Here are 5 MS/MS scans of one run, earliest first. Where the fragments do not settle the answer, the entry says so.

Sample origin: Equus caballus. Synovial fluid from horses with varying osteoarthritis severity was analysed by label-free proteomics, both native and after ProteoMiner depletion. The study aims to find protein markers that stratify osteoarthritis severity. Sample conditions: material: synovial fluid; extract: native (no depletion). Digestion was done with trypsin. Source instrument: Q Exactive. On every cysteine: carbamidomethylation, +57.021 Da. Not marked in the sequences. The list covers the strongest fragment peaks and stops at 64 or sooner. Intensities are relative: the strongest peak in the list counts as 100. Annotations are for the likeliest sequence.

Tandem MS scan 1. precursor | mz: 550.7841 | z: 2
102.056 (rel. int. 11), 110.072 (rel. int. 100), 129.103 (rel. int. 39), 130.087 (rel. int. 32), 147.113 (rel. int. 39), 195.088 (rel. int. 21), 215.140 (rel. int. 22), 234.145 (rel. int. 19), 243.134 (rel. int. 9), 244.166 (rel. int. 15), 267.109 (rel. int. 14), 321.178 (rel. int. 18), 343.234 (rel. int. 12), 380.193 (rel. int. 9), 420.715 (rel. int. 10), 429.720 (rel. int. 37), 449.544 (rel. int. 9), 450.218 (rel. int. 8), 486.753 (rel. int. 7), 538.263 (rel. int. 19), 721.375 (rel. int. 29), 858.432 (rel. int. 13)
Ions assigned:
y1 +K	147.113
y2 +S	234.145
y3 +S	321.178
y6 +M[Oxidation]RP	721.375
b2 +HE	267.109
b3 +L	380.193
y1-H2O	129.103
y1-NH3	130.087
EL-CO internal	215.140
EL internal	243.134
immonium E	102.056
immonium H	110.072
Sequence: HELM[Oxidation]RPSSK [0.45]

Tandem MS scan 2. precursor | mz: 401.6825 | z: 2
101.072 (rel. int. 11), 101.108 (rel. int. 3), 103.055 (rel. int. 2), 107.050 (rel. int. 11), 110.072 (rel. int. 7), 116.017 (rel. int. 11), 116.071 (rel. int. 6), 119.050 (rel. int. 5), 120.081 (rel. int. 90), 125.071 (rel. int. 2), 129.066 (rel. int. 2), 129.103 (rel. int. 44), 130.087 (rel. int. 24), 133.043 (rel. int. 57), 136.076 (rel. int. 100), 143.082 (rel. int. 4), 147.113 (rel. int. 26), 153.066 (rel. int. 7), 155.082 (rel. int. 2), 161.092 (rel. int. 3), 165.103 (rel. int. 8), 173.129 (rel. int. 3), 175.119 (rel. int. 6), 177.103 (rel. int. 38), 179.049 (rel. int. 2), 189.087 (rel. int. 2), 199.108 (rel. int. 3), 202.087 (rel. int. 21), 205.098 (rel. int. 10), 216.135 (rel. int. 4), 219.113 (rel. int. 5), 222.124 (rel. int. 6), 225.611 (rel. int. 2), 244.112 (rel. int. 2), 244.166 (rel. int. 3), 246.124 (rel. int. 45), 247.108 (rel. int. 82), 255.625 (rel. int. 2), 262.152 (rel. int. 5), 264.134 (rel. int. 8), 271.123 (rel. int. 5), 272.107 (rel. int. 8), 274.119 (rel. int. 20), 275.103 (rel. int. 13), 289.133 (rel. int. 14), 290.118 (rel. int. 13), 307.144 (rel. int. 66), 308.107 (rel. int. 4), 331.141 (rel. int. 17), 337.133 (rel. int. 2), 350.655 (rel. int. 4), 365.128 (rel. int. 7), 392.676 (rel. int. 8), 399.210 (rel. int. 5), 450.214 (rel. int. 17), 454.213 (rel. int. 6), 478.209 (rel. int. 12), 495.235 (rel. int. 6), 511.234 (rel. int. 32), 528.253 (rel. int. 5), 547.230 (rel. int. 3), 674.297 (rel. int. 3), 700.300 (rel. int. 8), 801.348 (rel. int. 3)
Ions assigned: none made
Sequence: unknown

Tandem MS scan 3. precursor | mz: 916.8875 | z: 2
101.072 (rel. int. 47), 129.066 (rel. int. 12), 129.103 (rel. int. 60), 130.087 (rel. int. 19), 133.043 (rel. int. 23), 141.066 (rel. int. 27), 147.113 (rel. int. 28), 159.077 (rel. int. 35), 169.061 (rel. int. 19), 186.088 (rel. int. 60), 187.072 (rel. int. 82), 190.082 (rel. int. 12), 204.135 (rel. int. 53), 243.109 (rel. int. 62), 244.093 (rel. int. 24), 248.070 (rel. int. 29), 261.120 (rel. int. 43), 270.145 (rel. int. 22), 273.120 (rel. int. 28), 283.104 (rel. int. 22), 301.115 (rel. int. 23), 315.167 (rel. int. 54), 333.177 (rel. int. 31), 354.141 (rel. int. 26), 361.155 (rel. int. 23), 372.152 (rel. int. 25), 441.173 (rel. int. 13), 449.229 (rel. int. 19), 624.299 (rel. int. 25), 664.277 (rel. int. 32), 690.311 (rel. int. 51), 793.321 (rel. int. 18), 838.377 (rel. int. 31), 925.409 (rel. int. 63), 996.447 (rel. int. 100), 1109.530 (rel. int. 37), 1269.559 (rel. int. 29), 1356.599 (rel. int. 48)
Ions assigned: none made
Sequence: no confident match

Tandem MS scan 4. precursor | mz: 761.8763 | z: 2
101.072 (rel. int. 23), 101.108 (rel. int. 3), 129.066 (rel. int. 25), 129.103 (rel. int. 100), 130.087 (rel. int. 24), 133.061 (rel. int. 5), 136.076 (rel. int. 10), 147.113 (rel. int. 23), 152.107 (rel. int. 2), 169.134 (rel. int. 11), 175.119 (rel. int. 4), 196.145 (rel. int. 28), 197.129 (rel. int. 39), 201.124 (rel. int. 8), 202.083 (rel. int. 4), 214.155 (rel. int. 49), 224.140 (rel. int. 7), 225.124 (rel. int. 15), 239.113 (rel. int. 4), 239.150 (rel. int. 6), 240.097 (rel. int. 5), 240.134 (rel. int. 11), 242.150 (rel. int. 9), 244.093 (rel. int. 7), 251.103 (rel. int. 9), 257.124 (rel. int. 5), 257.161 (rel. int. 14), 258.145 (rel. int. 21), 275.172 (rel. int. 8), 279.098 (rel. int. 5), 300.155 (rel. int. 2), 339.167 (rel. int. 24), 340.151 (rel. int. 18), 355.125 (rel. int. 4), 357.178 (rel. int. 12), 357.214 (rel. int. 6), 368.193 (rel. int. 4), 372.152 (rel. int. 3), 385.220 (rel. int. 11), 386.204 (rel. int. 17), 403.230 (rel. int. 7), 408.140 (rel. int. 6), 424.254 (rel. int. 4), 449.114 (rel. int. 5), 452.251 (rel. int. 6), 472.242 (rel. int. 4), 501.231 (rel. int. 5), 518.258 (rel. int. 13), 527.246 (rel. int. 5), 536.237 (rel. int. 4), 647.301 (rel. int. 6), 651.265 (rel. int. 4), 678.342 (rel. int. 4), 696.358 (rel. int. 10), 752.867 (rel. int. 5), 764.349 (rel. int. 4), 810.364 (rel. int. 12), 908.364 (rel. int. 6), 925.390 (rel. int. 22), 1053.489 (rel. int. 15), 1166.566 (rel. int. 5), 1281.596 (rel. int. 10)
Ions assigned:
y1 +K	147.113
y2 +Q	275.172
y3 +Q	403.230
y4 +D	518.258
y5 +E	647.301
y6 +Y	810.364
y7 +D	925.390
y8 +K	1053.489
y8²⁺	527.246
y9 +L	1166.566
y10 +D	1281.596
b2 +QI	242.150
b3 +D	357.178
y1-H2O	129.103
y1-NH3	130.087
y2-H2O	257.161
y2-NH3	258.145
y3-H2O	385.220
y3-NH3	386.204
y4-NH3	501.231
y7-NH3	908.364
b2-H2O	224.140
b2-NH3	225.124
b3-H2O	339.167
b3-NH3	340.151
b4-H2O	452.251
b6-NH3	696.358
a1	101.072
a2	214.155
prec-H2O²⁺	752.867
DQ internal	244.093
DY-CO internal	251.103
QQ internal	257.124
DY internal	279.098
DLK internal	357.214
DQQ internal	372.152
DYE internal	408.140
DLKD internal	472.242
KDYE internal	536.237
immonium K	101.108
immonium Y	136.076
Sequence: QIDLKDYEDQQK [0.99]
Error: +4.6 ppm
Residues whose order the peaks leave open: Q1-I2

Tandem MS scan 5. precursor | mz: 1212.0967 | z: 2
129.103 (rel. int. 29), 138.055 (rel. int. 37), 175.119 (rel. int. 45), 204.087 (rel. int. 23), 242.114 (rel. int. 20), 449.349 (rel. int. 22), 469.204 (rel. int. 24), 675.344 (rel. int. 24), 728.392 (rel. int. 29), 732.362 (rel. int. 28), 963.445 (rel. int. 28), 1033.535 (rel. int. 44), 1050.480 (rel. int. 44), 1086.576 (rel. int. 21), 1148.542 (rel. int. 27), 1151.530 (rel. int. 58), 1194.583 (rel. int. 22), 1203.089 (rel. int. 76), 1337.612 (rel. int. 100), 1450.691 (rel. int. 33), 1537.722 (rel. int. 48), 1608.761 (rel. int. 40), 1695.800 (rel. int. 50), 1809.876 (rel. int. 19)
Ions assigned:
y1 +R	175.119
y7	675.344
y8 +G	732.362
y11 +GSS	963.445
y12 +S	1050.480
y13 +T	1151.530
y14 +W	1337.612
y15 +I	1450.691
y16 +S	1537.722
y17 +A	1608.761
y18 +S	1695.800
b8	728.392
b12	1086.576
prec-H2O²⁺	1203.089
PGS internal	242.114
Sequence: KPGSSGTLSASIWTSGSSGPGSASTR [0.90]
Error: +2.6 ppm
Residues whose order the peaks leave open: K1-L8, G16-S18, P20-T25